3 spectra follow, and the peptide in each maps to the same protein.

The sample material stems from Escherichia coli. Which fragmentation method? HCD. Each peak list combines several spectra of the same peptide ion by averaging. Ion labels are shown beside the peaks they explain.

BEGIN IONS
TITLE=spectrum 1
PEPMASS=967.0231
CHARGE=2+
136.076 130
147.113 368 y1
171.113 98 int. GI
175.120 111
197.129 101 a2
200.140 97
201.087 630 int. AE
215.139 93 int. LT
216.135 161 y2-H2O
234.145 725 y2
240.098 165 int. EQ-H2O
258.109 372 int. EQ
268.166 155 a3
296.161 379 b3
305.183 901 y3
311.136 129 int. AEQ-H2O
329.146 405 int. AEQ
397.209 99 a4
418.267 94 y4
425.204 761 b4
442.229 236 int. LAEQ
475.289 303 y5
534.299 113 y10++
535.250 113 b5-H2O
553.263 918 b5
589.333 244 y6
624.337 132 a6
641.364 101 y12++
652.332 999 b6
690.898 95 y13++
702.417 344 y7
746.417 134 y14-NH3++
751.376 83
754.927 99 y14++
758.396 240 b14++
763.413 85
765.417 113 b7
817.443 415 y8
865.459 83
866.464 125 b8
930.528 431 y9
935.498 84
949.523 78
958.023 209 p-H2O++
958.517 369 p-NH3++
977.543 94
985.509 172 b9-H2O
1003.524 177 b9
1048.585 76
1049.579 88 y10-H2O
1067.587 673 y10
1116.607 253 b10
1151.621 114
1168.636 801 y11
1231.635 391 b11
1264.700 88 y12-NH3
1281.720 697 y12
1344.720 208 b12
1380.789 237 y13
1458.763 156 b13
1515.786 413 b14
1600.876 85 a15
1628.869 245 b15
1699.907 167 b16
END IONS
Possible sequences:
1. Q(-17.03)LAEQVLTHLDLNGIASK, 0.99

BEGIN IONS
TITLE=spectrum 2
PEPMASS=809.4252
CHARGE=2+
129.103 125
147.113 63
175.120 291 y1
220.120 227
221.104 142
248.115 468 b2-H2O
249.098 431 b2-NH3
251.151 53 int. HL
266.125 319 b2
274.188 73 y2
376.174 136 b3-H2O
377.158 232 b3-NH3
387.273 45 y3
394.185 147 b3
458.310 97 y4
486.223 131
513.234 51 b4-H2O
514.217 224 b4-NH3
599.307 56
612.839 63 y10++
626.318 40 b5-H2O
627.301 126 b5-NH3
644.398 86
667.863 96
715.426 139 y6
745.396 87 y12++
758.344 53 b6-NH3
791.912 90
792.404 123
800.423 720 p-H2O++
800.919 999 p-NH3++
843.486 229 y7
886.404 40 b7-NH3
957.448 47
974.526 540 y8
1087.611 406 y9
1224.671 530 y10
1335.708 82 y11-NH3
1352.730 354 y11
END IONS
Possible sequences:
1. QHQHLMQAWAIVR, 0.99

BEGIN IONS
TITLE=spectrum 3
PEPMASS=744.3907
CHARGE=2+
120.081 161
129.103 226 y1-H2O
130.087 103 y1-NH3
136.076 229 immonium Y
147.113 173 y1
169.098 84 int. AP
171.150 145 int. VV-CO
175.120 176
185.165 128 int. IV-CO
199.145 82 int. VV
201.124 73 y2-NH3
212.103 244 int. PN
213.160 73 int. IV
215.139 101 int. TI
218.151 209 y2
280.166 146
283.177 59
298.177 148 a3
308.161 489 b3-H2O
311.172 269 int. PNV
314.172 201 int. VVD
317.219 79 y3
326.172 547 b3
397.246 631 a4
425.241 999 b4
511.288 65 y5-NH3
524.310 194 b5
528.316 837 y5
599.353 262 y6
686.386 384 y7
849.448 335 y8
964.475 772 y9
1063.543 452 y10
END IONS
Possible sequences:
1. Q(-17.03)TIVVDYSAPNVAK, 0.99

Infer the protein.
Arginine--tRNA ligase (argS, P11875).

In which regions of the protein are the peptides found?
QLAEQVLTHLDLNGIASK (57-74), QTIVVDYSAPNVAK (113-126), QHQHLMQAWAIVR (341-353).

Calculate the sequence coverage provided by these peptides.
They cover 45 of 577 residues (8%).